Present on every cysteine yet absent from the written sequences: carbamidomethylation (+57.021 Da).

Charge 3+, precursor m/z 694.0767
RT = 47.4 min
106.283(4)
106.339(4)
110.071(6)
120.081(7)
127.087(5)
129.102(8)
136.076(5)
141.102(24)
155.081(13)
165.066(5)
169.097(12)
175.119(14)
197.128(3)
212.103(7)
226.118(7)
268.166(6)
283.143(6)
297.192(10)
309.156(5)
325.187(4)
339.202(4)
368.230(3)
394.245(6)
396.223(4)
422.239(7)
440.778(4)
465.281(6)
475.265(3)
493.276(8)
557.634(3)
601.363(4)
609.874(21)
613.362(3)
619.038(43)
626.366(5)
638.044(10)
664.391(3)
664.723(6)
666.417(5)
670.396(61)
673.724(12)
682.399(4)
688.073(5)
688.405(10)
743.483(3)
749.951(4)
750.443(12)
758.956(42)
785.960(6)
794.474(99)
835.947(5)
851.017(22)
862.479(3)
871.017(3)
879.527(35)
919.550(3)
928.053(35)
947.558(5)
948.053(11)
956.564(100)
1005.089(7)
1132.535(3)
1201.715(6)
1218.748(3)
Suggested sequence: APGPGLAQGLPQLHSLVLRR [0.99]
Modified residues: none
Elemental formula: C93H158N30O24
Protein match: Leucine-rich repeat-containing protein 47 (LRRC47, Q8N1G4)
Observed mass: 2079.208 Da
Order not fixed by the main ion series: Q8-G9, P11-L13, S15-R19
Annotated peaks:
m/z 175.12: y1
m/z 743.48: y6
m/z 440.78: y7(2+)
m/z 1218.75: y10
m/z 609.87: y10(2+)
m/z 666.42: y11(2+)
m/z 758.96: y13(2+)
m/z 794.47: y14(2+)
m/z 851.02: y15(2+)
m/z 879.53: y16(2+)
m/z 928.05: y17(2+)
m/z 619.04: y17(3+)
m/z 956.56: y18(2+)
m/z 638.04: y18(3+)
m/z 1005.09: y19(2+)
m/z 670.40: y19(3+)
m/z 169.10: b2
m/z 226.12: b3
m/z 493.28: b6
m/z 862.48: b10
m/z 1201.72: y10-NH3
m/z 601.36: y10-NH3(2+)
m/z 749.95: y13-H2O(2+)
m/z 750.44: y13-NH3(2+)
m/z 785.96: y14-NH3(2+)
m/z 871.02: y16-NH3(2+)
m/z 947.56: y18-H2O(2+)
m/z 948.05: y18-NH3(2+)
m/z 475.27: b6-H2O
m/z 141.10: a2
m/z 465.28: a6
m/z 688.07: precursor-H2O(3+)
m/z 688.41: precursor-NH3(3+)
m/z 127.09: internal PG-CO
m/z 155.08: internal PG
m/z 212.10: internal GPG
m/z 268.17: internal PGL
m/z 309.16: internal PGPG
m/z 325.19: internal GPGL
m/z 339.20: internal LPQ
m/z 396.22: internal QGLP
m/z 422.24: internal PGPGL
m/z 110.07: Imm-H

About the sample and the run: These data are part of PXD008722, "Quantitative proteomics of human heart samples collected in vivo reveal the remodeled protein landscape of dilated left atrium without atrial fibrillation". This one is from Homo sapiens. Experimental condition: material: right atrium biopsy; clinical group: mitral valve regurgitation; fraction: 7. Digestion protease: trypsin. MS2 spectra: HCD, acquired on Q Exactive.